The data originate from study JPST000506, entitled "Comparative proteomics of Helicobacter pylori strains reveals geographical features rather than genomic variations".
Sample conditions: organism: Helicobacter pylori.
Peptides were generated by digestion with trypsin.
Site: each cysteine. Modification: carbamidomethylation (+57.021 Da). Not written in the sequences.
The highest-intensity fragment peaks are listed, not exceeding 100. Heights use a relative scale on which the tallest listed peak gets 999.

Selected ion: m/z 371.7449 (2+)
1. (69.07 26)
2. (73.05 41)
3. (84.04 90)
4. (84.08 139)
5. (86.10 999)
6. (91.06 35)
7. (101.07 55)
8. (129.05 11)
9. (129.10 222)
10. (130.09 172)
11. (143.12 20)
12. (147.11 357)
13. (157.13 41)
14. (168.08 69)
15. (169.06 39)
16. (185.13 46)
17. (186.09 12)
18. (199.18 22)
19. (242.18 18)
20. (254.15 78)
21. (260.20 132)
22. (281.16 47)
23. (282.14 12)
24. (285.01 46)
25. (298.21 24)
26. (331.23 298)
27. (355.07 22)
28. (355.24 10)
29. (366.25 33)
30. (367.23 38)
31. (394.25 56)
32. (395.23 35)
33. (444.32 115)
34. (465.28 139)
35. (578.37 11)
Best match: QGLIALK [0.50] or QGIIALK [0.50]
Mass alone cannot separate the I and L versions.
Observed mass: 741.475 Da
Peak assignments for the first candidate:
m/z 147.11: y1+
m/z 260.20: y2+
m/z 331.23: y3+
m/z 444.32: y4+
m/z 186.09: b2+
m/z 129.10: y1-H2O+
m/z 130.09: y1-NH3+
m/z 242.18: y2-H2O+
m/z 168.08: b2-H2O+
m/z 169.06: b2-NH3+
m/z 281.16: b3-H2O+
m/z 282.14: b3-NH3+
m/z 394.25: b4-H2O+
m/z 395.23: b4-NH3+
m/z 465.28: b5-H2O+
m/z 578.37: b6-H2O+
m/z 101.07: a1+
m/z 157.13: internal IA-CO
m/z 185.13: internal IA
m/z 298.21: internal LIA
m/z 355.24: internal GLIA
m/z 84.04: immonium Q-NH3
m/z 84.08: immonium K-NH3
m/z 86.10: immonium L/I